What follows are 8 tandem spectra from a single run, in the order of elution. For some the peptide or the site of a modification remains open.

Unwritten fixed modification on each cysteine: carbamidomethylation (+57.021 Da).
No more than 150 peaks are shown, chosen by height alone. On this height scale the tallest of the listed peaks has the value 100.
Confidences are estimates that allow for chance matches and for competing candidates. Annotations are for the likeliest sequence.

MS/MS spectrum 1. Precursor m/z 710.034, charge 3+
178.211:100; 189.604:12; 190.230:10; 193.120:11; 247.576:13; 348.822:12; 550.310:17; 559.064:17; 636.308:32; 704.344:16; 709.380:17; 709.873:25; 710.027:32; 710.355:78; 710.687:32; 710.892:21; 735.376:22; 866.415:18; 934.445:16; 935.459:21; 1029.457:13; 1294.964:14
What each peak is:
m/z 636.308: y6
m/z 735.376: y7
m/z 866.415: y8
m/z 550.310: b9²⁺
m/z 704.344: precursor-NH3³⁺
Ranked matches:
#1 K[+114.0429]GVKIDKTDYMVGSYGPR, probability 30%
#2 KGVKIDK[+114.0429]TDYMVGSYGPR, probability 15%
#3 KGVK[+114.0429]IDKTDYMVGSYGPR, probability 10%
#4 something else, probability 45%
The fragments leave the site open.

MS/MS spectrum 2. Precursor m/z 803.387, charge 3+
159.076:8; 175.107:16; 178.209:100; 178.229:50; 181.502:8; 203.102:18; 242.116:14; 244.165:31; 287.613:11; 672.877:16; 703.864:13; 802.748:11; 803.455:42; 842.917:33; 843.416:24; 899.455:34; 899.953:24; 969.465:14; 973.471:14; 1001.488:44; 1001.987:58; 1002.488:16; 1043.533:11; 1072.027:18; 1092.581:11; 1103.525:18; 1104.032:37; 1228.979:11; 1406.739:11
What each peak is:
m/z 244.165: y2
m/z 1406.739: y11
m/z 703.864: y11²⁺
m/z 842.917: y13²⁺
m/z 899.455: y14²⁺
m/z 1001.488: y16²⁺
m/z 1103.525: y18²⁺
m/z 203.102: b2
m/z 242.116: b3-H2O
m/z 175.107: a2
m/z 159.076: internal TG
m/z 843.416: y13²⁺ isotope
m/z 899.953: y14²⁺ isotope
m/z 1001.987: y16²⁺ isotope
m/z 1002.488: y16²⁺ 2nd isotope
m/z 1104.032: y18²⁺ isotope
Ranked matches:
#1 TTGFGM[+15.9949]IYDSLDYAK[+114.0429]KNEPK, probability 45%
#2 TTGFGM[+15.9949]IYDSLDYAKK[+114.0429]NEPK, probability 45%
The fragments leave the site open.
Organism: Homo sapiens

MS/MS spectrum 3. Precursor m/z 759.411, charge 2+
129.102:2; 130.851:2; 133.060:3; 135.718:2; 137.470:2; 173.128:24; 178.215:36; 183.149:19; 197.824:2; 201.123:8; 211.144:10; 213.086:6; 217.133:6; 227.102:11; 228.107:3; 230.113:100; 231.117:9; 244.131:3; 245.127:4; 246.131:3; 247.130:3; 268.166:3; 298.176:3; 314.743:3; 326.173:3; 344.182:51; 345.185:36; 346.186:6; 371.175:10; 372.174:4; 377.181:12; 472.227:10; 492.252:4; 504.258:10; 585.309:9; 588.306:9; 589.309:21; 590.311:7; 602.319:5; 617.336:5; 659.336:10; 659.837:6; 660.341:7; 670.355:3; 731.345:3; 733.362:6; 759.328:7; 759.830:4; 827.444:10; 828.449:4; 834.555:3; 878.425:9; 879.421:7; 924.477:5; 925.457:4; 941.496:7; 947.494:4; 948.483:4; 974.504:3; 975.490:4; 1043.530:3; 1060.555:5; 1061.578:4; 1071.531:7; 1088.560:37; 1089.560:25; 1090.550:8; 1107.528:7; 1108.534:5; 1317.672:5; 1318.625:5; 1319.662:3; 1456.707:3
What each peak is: -
Ranked matches: unknown

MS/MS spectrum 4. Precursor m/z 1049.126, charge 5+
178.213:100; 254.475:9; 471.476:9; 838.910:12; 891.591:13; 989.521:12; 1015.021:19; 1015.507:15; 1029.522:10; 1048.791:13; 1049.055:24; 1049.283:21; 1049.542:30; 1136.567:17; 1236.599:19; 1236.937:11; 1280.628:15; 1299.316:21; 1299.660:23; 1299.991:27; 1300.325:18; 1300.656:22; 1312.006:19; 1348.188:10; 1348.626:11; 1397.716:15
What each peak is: -
Ranked matches: none found

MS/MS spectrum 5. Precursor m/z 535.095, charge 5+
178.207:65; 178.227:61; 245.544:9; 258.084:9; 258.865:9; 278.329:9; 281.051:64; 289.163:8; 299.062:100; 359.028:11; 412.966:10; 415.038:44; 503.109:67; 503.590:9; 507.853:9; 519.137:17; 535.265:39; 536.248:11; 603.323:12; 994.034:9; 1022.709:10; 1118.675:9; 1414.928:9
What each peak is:
m/z 289.163: y2
m/z 603.323: y5
Ranked matches:
#1 IWNVHSVLNVLHSLVDK[+114.0429]SNINR, probability 60%
#2 something else, probability 40%

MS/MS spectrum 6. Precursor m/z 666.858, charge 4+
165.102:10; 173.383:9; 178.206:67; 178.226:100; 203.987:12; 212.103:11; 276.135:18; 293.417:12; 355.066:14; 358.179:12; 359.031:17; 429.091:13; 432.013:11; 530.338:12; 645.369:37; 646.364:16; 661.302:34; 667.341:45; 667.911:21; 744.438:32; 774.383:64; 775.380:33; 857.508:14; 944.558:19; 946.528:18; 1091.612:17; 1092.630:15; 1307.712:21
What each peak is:
m/z 530.338: y3
m/z 645.369: y4
m/z 744.438: y5
m/z 857.508: y6
m/z 944.558: y7
m/z 1091.612: y8
m/z 1307.712: y10
m/z 661.302: b5
m/z 774.383: b6
m/z 358.179: internal PLM[+15.9949]
m/z 775.380: b6 isotope
Ranked matches:
#1 RVM[+15.9949]EELPLM[+15.9949]LLSEFSLVDK[+114.0429]LR, probability 90%
Explained intensity: 42%
Organism: Homo sapiens
Order not fixed by the main ion series: R1-E5, P7-L11, S12-E13, K19-R21

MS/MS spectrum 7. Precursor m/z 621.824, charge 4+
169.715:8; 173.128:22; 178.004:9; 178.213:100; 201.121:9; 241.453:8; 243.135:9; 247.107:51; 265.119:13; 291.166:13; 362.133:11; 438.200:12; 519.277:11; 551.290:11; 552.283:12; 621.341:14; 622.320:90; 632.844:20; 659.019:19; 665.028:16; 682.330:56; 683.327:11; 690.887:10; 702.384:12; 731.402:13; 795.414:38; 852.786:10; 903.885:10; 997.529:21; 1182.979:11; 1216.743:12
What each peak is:
m/z 291.166: y3
m/z 438.200: y4
m/z 551.290: y5
m/z 682.330: y6
m/z 795.414: y7
m/z 519.277: y8²⁺
m/z 632.844: y10²⁺
m/z 702.384: y17³⁺
m/z 731.402: y18³⁺
m/z 362.133: b3-H2O
m/z 265.119: a2
m/z 683.327: y6 isotope
Ranked matches:
#1 EYSLEEVKELLNK[+114.0429]LMLM[+15.9949]SGK, probability 85%
#2 something else, probability 15%
Explained intensity: 33%
Organism: Homo sapiens
Order not fixed by the main ion series: E1-Y2, L4-L10, L11-N12, S18-K20

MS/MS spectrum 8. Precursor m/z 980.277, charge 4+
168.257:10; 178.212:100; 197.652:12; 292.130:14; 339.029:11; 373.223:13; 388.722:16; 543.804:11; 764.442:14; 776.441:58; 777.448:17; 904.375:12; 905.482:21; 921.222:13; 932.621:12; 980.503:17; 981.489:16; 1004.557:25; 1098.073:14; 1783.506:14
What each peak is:
m/z 776.441: y8
m/z 388.722: y8²⁺
m/z 905.482: y9
m/z 1004.557: y10
m/z 373.223: y11³⁺
m/z 292.130: b2
m/z 764.442: b14²⁺
m/z 777.448: y8 isotope
Ranked matches:
#1 YQPFKPLSIGGIIILK[+114.0429]DTSEDIEELVEPVAAHGPK, probability 35%
#2 YQPFK[+114.0429]PLSIGGIIILKDTSEDIEELVEPVAAHGPK, probability 25%
#3 something else, probability 40%
The fragments leave the site open.

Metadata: Derived from Homo sapiens. The sample: strain: HEK293T; material: cells; genotype: mysterin wild type overexpression; extract: K-ε-GG ubiquitin remnant peptide enrichment. The proteins had been digested by trypsin. Measured on Orbitrap Fusion Lumos (HCD).